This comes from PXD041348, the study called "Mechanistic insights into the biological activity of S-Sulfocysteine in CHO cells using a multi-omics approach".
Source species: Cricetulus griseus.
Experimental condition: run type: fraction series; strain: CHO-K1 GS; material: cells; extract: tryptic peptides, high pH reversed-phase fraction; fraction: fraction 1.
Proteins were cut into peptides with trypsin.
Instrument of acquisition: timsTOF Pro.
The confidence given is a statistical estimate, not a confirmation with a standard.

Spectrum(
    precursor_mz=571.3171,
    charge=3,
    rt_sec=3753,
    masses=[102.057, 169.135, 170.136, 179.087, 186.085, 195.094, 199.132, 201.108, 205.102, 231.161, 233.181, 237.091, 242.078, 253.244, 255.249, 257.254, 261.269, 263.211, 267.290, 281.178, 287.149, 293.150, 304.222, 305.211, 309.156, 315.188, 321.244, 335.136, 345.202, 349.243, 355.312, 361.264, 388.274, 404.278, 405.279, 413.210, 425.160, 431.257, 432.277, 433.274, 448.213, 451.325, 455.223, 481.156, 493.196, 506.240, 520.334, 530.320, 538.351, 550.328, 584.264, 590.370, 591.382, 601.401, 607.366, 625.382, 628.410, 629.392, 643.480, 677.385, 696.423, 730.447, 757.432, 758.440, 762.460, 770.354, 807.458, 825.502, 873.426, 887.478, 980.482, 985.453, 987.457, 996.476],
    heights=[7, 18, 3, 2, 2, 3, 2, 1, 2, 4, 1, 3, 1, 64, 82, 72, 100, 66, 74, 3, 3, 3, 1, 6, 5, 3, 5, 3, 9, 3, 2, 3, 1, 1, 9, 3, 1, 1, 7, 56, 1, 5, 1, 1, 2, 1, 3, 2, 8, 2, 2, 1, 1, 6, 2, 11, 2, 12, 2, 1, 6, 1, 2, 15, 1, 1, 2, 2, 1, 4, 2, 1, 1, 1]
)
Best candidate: [TMTpro]-QPVEEEASSK[TMTpro]
Probability correct: 99%
Mods: a TMTpro tag on the N-terminus and a TMTpro tag on K10
Bonds covered: 9 of 9
Protein's organism: Cricetulus griseus
Observed mass: 1710.929 Da
Order not shown by the fragments: none
What each peak is: 433.27: b1, 758.44: b4, 629.39: b3, 625.38: y3, 405.28: a1, 538.35: y2, 696.42: y4, 601.40: a3, 451.33: y1, 887.48: b5, 520.33: y2-H2O, 807.46: y5-H2O, 607.37: y3-H2O, 530.32: b2